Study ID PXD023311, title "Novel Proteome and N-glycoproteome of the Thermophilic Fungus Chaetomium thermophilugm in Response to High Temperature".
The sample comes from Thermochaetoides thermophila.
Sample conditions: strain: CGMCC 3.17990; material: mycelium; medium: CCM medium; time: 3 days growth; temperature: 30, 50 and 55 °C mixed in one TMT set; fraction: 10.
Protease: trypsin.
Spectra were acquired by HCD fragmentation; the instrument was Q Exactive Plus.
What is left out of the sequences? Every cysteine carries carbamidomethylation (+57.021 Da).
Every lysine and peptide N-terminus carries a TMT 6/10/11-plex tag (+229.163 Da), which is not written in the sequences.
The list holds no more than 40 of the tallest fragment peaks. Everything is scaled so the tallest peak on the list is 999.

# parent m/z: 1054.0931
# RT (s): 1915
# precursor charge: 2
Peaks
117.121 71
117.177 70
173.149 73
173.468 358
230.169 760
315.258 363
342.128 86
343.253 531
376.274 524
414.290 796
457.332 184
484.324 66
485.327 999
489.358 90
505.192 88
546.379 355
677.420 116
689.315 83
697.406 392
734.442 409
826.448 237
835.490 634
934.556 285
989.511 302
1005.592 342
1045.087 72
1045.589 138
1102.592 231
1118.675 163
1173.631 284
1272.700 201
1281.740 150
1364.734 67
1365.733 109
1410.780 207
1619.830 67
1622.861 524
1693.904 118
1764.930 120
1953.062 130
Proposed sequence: IAAPDEYLAVTGMGIK
Certainty: high, 99%
Other contenders: n/a
Modifications: only the fixed ones; Calculated monoisotopic mass: 2106.1801 Da; Mass error: -4.0 ppm; Protein match: Band 7 domain-containing protein (CTHT_0019930, G0S372); Location: 7-22; Taxon: Chaetomium thermophilum; Measured neutral mass: 2106.172 Da; Residues the ladder does not order: P4-D5
Interpreted peaks:
cleaved tag 230.169
a(1) 315.258
PDE internal 342.128
b(1) 343.253
y(1) 376.274
b(2) 414.290
a(3) 457.332
b(3) 485.327
y(2) 489.358
PDEY internal 505.192
y(3) 546.379
y(4) 677.420
PDEYLA internal 689.315
b(5) 697.406
y(5) 734.442
b(6) 826.448
y(6) 835.490
y(7) 934.556
b(7) 989.511
y(8) 1005.592
prec-H2O 2+ 1045.087
prec-NH3 2+ 1045.589
b(8) 1102.592
y(9) 1118.675
b(9) 1173.631
b(10) 1272.700
y(10) 1281.740
y(11) 1410.780
y(13) 1622.861
y(14) 1693.904
y(15) 1764.930